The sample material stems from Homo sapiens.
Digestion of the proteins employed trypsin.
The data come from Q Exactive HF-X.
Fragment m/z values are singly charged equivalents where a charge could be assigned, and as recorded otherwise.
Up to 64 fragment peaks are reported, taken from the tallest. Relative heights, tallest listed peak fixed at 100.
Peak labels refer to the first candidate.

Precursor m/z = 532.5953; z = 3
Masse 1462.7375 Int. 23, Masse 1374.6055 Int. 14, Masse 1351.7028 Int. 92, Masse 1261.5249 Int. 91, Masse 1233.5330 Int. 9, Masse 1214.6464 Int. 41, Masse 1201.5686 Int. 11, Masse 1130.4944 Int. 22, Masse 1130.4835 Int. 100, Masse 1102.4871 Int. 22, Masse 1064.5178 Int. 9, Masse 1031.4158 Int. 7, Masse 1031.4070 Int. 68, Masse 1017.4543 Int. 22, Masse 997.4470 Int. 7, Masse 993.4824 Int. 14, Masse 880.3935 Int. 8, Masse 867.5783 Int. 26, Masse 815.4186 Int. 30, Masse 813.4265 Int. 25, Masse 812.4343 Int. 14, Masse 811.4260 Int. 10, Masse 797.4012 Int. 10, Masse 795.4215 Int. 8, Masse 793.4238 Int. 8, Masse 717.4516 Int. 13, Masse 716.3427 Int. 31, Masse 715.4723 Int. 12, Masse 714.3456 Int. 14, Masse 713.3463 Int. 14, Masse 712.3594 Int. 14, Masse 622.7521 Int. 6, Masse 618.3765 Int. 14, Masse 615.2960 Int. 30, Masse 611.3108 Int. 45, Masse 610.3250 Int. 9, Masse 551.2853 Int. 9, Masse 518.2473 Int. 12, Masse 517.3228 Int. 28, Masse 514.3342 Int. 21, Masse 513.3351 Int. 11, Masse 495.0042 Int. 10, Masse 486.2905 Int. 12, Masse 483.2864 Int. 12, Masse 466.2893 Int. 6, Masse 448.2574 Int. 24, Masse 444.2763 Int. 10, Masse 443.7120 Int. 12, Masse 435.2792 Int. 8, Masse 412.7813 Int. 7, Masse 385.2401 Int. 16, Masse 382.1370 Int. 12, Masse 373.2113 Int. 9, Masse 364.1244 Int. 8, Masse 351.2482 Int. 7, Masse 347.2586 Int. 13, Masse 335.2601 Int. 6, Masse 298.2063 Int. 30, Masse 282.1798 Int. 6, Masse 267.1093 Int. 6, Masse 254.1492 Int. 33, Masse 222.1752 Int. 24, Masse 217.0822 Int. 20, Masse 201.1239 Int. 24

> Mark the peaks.
- y2, 222.1752
- y3, 335.2601
- y10, 1214.6464
- y11, 1351.7028
- b3, 382.1370
- b8, 1031.4158
- b9, 1130.4835
- b10, 1261.5249
- b11, 1374.6055
- y12-H2O, 1462.7375
- b3-H2O, 364.1244
- b10-NH3 2+, 622.7521
- a2, 217.0822
- a9, 1102.4871
- a10, 1233.5330

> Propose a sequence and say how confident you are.
DEHNEER(+6)DVMLAK(+4)
Certainty: secure, 99%